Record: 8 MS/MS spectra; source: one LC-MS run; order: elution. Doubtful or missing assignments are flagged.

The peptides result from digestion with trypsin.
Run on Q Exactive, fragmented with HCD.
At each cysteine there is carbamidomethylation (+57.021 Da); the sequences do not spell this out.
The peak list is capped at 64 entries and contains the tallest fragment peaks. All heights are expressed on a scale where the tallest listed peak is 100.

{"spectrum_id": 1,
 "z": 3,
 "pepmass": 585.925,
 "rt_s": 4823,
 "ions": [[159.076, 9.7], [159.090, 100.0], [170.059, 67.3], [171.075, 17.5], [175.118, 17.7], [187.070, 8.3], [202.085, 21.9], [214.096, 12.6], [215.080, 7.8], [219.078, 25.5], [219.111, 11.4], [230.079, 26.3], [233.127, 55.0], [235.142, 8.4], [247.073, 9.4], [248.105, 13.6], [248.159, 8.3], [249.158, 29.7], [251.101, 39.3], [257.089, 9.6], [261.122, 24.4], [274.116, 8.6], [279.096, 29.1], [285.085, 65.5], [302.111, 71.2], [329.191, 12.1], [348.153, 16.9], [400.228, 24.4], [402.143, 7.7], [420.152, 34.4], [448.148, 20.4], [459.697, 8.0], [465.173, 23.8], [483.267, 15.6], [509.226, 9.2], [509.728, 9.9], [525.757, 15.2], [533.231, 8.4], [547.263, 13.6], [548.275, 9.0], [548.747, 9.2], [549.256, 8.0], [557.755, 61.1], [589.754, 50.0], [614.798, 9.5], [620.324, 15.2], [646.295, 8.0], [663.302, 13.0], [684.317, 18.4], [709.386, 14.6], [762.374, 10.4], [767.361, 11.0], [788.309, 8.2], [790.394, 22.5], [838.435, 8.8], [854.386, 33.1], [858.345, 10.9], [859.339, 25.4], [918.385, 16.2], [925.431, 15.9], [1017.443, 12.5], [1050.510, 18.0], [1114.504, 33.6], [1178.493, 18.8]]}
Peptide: WDYLPYSM[+15.9949]HM[+15.9949]AGPR
P(correct): 99%
Competing matches: -
PTMs: oxidation on M8 and oxidation on M10
Chemical formula: C79H110N20O22S2
Precursor neutral mass: 1754.753 Da
Stretches of unproven order: W1-D2, P5-Y6, S7-M8, G12-P13
Annotated peaks:
* 159.090 = immonium W
* 302.111 = b2
* 557.755 = y10-CH4SO++
* 589.754 = y10++
* 1114.504 = y10-CH4SO
* 854.386 = y8-CH4SO
* 400.228 = y4
* 465.173 = b3
* 1178.493 = y10
* 684.317 = y6
* 175.118 = y1
* 348.153 = int(PYS)
* 918.385 = y8
* 483.267 = y5-CH4SO
* 620.324 = y6-CH4SO
* 547.263 = y5
* 1017.443 = y9-CH4SO
* 329.191 = y3
* 767.361 = y7-CH4SO
* 274.116 = a2
* 459.697 = y8++
* 646.295 = y11++

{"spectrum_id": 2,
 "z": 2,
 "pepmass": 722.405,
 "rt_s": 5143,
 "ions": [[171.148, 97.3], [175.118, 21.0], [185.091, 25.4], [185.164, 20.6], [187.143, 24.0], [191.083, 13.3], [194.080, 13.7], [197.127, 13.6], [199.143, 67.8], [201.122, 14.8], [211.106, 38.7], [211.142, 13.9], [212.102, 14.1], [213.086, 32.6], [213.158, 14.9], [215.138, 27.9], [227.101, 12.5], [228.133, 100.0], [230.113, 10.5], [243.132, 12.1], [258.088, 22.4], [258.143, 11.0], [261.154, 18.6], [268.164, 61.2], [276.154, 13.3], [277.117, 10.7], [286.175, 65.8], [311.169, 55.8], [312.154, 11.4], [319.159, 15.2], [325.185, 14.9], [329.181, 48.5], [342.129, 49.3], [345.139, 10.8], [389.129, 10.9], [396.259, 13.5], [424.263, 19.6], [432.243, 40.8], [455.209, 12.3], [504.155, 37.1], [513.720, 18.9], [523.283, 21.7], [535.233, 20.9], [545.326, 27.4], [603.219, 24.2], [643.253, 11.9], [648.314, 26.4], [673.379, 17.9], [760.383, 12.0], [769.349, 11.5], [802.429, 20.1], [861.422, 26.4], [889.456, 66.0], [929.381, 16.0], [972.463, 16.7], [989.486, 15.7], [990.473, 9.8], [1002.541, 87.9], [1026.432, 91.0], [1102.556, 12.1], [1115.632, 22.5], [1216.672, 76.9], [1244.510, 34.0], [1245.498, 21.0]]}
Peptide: VQTIISEQLGVEK
P(correct): 99%
Competing matches: -
PTMs: none
Chemical formula: C63H110N16O22
Precursor neutral mass: 1442.795 Da
Stretches of unproven order: V1-Q2, G10-V11, E12-K13
Annotated peaks:
* 228.133 = b2
* 1002.541 = y9
* 1216.672 = y11
* 889.456 = y8
* 311.169 = b3-H2O
* 329.181 = b3
* 432.243 = y4
* 211.106 = b2-NH3
* 545.326 = y5
* 1115.632 = y10
* 802.429 = y7
* 673.379 = y6
* 276.154 = y2
* 312.154 = b3-NH3
* 258.143 = y2-H2O
* 345.139 = int(SEQ)

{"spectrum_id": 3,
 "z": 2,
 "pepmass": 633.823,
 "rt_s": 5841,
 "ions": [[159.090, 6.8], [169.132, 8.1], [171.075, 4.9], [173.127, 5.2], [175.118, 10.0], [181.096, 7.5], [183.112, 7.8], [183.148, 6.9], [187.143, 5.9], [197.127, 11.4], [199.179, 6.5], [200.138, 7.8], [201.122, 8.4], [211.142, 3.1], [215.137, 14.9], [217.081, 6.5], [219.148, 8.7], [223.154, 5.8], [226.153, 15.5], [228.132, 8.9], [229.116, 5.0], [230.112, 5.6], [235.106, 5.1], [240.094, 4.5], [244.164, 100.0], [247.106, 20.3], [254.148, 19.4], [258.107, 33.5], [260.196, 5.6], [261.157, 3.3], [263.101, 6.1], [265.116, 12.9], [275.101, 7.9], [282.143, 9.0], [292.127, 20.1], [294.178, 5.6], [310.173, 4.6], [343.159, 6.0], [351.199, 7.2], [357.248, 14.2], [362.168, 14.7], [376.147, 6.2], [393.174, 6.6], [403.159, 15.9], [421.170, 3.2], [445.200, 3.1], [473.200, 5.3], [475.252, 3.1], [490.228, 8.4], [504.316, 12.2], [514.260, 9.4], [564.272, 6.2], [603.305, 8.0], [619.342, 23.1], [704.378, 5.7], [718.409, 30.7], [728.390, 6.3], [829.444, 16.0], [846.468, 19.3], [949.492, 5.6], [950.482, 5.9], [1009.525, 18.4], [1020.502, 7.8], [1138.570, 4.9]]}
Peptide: GAEYQVDFLPK
P(correct): 99%
Competing matches: -
PTMs: none
Chemical formula: C59H87N13O18
Precursor neutral mass: 1265.631 Da
Stretches of unproven order: G1-A2, P10-K11
Annotated peaks:
* 244.164 = y2
* 258.107 = b3
* 718.409 = y6
* 619.342 = y5
* 292.127 = int(YQ)
* 846.468 = y7
* 1009.525 = y8
* 829.444 = y7-NH3
* 403.159 = b4-H2O
* 226.153 = y2-H2O
* 362.168 = int(VDF)
* 357.248 = y3
* 504.316 = y4
* 228.132 = int(QV)
* 490.228 = int(QVDF)
* 200.138 = int(QV-CO)
* 351.199 = y6-NH3++
* 183.148 = int(LP-CO)
* 393.174 = a4
* 263.101 = int(DF)
* 343.159 = int(QVD)
* 230.112 = a3
* 235.106 = int(DF-CO)
* 1138.570 = y9
* 310.173 = y5++
* 240.094 = b3-H2O
* 261.157 = int(FL)
* 421.170 = b4
* 475.252 = int(VDFL)
* 211.142 = int(LP)

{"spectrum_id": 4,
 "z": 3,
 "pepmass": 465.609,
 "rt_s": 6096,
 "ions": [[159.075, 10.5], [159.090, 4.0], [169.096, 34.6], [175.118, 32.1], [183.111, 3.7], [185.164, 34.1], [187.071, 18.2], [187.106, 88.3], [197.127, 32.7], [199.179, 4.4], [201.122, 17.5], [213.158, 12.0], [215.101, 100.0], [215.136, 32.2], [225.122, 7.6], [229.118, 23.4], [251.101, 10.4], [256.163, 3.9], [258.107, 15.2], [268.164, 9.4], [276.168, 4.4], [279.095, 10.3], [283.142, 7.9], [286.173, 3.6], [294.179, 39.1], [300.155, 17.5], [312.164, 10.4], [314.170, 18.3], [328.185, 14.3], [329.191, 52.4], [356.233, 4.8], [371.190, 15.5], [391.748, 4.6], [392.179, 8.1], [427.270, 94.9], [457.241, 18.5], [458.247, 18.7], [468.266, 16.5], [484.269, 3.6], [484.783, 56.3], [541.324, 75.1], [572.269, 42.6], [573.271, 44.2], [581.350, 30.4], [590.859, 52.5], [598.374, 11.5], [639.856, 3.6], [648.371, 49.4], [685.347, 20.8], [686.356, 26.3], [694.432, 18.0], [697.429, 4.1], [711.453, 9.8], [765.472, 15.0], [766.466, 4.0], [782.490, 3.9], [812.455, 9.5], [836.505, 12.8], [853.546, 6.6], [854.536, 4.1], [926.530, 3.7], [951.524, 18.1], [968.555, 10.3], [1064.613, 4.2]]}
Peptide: VDVLDAALLRPGR
P(correct): 99%
Competing matches: -
PTMs: none
Chemical formula: C61H107N19O18
Precursor neutral mass: 1393.805 Da
Stretches of unproven order: L9-R10, P11-G12
Annotated peaks:
* 215.101 = b2
* 427.270 = y8++
* 187.106 = a2
* 541.324 = y10++
* 484.783 = y9++
* 590.859 = y11++
* 329.191 = y3
* 648.371 = y12++
* 185.164 = int(VL-CO)
* 175.118 = y1
* 581.350 = y5-NH3
* 229.118 = int(LD)
* 314.170 = b3
* 187.071 = int(DA)
* 951.524 = y9-NH3
* 694.432 = y6-NH3
* 300.155 = int(LDA)
* 201.122 = int(LD-CO)
* 468.266 = y4-NH3
* 371.190 = int(LDAA)
* 258.107 = int(DAA)
* 765.472 = y7-NH3
* 328.185 = int(DVL)
* 836.505 = y8-NH3
* 213.158 = int(VL)
* 598.374 = y5
* 159.075 = int(DA-CO)
* 312.164 = y3-NH3
* 968.555 = y9
* 711.453 = y6
* 356.233 = y6++
* 391.748 = y7++
* 1064.613 = y10-NH3
* 782.490 = y7
* 256.163 = int(AAL)
* 286.173 = a3
* 639.856 = y12-NH3++

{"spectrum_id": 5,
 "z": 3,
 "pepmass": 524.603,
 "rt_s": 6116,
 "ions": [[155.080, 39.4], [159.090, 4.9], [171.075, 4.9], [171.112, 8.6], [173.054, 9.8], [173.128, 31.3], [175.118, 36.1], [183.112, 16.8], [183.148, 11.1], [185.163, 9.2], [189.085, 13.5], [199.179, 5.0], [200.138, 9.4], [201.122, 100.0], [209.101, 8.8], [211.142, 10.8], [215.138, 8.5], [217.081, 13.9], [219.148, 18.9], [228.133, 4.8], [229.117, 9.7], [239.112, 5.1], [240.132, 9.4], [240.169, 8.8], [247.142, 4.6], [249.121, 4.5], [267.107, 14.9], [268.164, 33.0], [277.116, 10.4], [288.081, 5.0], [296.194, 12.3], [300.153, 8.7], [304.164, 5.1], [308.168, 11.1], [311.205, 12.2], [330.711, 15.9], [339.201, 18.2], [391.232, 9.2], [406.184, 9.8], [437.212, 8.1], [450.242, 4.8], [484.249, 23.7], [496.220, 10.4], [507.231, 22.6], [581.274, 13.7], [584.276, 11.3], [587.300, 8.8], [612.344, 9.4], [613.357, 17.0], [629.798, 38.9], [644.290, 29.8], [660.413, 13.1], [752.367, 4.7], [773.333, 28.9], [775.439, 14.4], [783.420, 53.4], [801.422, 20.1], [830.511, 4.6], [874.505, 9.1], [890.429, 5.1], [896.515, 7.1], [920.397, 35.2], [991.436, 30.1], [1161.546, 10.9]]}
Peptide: ISLPGLAFEHTACR
P(correct): 50%
Competing matches: LSLPGLAFEHTACR [50%]
Mass alone cannot separate the I and L versions.
Precursor neutral mass: 1570.787 Da
Annotated peaks for the leading candidate:
* 201.122 = b2
* 155.080 = int(PG)
* 629.798 = y11++
* 175.118 = y1
* 920.397 = y7
* 268.164 = int(LPG)
* 173.128 = a2
* 991.436 = y8
* 644.290 = y5
* 773.333 = y6
* 507.231 = y4
* 339.201 = int(PGLA)
* 183.112 = b2-H2O
* 267.107 = int(EH)
* 581.274 = y10++
* 296.194 = b3-H2O
* 183.148 = int(LP-CO)
* 1161.546 = y10
* 211.142 = int(LP)
* 277.116 = int(FE)
* 496.220 = y8++
* 406.184 = y3
* 171.112 = int(GL)
* 239.112 = int(HT)
* 249.121 = int(FE-CO)

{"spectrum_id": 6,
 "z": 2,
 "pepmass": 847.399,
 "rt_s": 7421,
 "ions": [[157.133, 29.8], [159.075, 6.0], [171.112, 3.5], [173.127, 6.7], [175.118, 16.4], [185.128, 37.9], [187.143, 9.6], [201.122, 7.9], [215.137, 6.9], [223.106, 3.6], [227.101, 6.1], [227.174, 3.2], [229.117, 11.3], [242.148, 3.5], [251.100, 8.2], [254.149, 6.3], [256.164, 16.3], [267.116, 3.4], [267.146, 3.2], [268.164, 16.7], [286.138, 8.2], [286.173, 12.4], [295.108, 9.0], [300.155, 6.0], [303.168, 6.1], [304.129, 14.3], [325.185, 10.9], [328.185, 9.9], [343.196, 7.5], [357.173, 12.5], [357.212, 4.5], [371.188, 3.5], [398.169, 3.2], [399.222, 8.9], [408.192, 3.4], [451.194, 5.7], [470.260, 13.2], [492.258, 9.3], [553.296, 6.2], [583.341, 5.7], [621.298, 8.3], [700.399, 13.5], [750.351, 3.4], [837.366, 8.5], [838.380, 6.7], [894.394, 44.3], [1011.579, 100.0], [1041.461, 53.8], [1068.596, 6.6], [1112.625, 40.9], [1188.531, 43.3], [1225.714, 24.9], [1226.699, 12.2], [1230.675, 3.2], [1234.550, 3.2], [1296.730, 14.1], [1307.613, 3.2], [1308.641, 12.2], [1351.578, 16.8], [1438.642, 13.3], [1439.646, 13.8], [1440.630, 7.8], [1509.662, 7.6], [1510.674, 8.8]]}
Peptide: ALASYFFGSEEAM[+15.9949]VR
P(correct): 99%
Competing matches: -
PTMs: oxidation on M13
Chemical formula: C76H112N18O24S
Precursor neutral mass: 1692.783 Da
Stretches of unproven order: A1-L2, S9-E10, A12-V14
Annotated peaks:
* 1041.461 = y9
* 894.394 = y8
* 1188.531 = y10
* 185.128 = b2
* 157.133 = a2
* 175.118 = y1
* 256.164 = b3
* 325.185 = b4-H2O
* 492.258 = y4
* 1510.674 = y13 M+1
* 837.366 = y7
* 621.298 = y5
* 1509.662 = y13
* 343.196 = b4
* 398.169 = int(SYF)

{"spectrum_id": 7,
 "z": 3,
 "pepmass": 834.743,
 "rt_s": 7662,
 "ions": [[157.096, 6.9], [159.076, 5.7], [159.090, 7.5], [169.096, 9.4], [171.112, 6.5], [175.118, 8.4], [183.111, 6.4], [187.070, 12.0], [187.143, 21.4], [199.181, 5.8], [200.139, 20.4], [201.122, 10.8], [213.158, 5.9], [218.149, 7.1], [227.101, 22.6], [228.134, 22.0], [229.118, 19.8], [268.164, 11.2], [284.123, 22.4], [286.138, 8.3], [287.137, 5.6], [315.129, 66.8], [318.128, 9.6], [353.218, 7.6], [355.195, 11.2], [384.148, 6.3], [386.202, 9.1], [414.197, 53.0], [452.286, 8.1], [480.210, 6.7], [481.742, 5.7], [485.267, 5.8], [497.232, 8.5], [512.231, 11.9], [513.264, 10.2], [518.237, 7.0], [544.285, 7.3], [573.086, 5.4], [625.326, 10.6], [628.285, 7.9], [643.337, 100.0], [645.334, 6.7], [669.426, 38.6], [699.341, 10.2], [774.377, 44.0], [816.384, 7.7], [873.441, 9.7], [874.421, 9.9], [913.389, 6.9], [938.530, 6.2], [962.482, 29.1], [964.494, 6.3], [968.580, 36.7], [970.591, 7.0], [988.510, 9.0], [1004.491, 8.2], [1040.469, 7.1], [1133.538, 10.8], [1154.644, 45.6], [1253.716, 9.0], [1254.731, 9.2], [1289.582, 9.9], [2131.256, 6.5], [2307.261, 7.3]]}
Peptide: TTDVTGAVELPEGVEMVMPGDNLK
P(correct): 90%
Competing matches: -
PTMs: none
Chemical formula: C106H176N26O39S2
Precursor neutral mass: 2501.207 Da
Stretches of unproven order: T1-D3, V4-T5, A7-E9, L10-V14, P19-K24
Annotated peaks:
* 643.337 = y6
* 774.377 = y7
* 284.123 = int(PEG)
* 228.134 = int(GAV)
* 512.231 = int(PEGVE)
* 1133.538 = y10
* 625.326 = y6-H2O
* 874.421 = b9
* 873.441 = y8
* 318.128 = b3
* 497.232 = int(PGDNL)
* 286.138 = int(EGV)
* 1004.491 = y9
* 628.285 = b7-H2O
* 518.237 = b5
* 964.494 = y18++
* 384.148 = int(PGDN)

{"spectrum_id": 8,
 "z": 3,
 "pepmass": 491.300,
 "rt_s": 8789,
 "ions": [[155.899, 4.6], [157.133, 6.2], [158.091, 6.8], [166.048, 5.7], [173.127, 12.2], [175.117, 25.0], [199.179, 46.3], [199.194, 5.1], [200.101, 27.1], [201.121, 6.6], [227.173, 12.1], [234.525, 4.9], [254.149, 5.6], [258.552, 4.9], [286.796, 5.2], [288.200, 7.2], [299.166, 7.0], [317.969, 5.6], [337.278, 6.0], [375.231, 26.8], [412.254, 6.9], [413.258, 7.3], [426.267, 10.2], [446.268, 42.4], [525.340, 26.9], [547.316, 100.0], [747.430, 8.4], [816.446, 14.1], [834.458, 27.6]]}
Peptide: LIAQVISSLTASLR
P(correct): 80%
Competing matches: LIAQVISSITASLR [20%]
Mass alone cannot separate the I and L versions.
Precursor neutral mass: 1470.878 Da
Annotated peaks for the leading candidate:
* 547.316 = y5
* 199.179 = a2
* 446.268 = y4
* 834.458 = y8
* 200.101 = int(AQ)
* 525.340 = b5
* 375.231 = y3
* 175.117 = y1
* 816.446 = y8-H2O
* 173.127 = int(IS-CO)
* 227.173 = b2
* 426.267 = b4
* 747.430 = y7
* 288.200 = y2
* 299.166 = int(AQV)
* 412.254 = int(IAQV)
* 158.091 = y1-NH3
* 201.121 = int(IS)